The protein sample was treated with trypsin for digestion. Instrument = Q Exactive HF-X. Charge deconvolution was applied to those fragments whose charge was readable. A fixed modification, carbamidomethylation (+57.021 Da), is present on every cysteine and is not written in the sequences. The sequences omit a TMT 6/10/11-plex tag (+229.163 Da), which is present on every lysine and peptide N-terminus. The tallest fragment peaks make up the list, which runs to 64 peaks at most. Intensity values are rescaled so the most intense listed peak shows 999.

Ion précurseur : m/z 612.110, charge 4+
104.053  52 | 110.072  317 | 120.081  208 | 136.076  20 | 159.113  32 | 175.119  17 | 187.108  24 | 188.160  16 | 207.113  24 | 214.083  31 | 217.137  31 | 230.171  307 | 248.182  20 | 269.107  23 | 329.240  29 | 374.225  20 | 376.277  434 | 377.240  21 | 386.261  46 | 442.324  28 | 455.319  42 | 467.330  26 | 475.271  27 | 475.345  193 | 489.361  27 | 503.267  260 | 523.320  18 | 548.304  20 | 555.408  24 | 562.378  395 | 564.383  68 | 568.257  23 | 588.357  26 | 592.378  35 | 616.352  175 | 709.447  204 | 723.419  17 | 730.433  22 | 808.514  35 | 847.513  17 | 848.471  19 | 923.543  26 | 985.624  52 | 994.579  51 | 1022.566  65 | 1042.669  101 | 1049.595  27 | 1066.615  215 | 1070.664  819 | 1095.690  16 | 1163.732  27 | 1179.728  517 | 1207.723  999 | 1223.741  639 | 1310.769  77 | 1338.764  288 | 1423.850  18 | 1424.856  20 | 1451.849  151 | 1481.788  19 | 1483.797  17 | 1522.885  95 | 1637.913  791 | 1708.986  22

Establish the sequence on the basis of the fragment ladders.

For the precursor at m/z 612.110 in charge state 4+, the neutral mass is 2444.411 Da.

y ions read from the C-terminal end; the starting point is water plus a proton (19.018):
y1 376.277: +357.259 = K(+229.16)
y2 475.345: +99.068 = V
y3 562.378: +87.033 = S
y4 709.447: +147.069 = F
y5 808.514: +99.067 = V
y6 923.543: +115.029 = D
y7 994.579: +71.036 = A
Spacing between the final y ion and MH+: 1450.84 = residues left unassigned

Beginning at a proton (1.007), read the b ions from the N-terminus:
b2 374.225: +373.218 = perhaps G + S, after taking off the terminal +229.16 (order unknown)
b3 503.267: +129.042 = E
b4 616.352: +113.085 = L/I
b6 1070.664: +454.312 = perhaps K(+229.16) + P (order unknown)
b7 1207.723: +137.059 = H
b8 1338.764: +131.041 = M
b9 1451.849: +113.085 = L/I
b10 1522.885: +71.036 = A
b11 1637.913: +115.028 = D

Reading, N- to C-terminus: <373.218>EL<454.312>HMLADVFSVK (unresolved stretches are given as masses). L = Leu or Ile.

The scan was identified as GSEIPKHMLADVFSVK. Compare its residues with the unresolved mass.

[+229.1629]-GS accounts for the 373.218 gap (calc. 373.216).
PK[+229.1629] accounts for the 454.312 gap (calc. 454.311).
Whole peptide: calculated 2444.407 Da, measured 2444.411.

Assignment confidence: 0.99
Fragment ions: 104.053 [imm(M)], 110.072 [imm(H)], 120.081 [imm(F)], 159.113 [internal SV-CO], 187.108 [internal SV], 230.171 [whole tag], 269.107 [internal HM], 374.225 [b2], 376.277 [y1], 455.319 [internal PK], 475.271 [a3], 475.345 [y2], 503.267 [b3], 562.378 [y3], 588.357 [a4], 592.378 [internal PKH], 616.352 [b4], 709.447 [y4], 723.419 [internal PKHM], 808.514 [y5], 923.543 [y6], 994.579 [y7], 1042.669 [a6], 1070.664 [b6], 1179.728 [a7], 1207.723 [b7], 1310.769 [a8], 1338.764 [b8], 1423.850 [a9], 1424.856 [a9 isotope], 1451.849 [b9], 1522.885 [b10], 1637.913 [b11]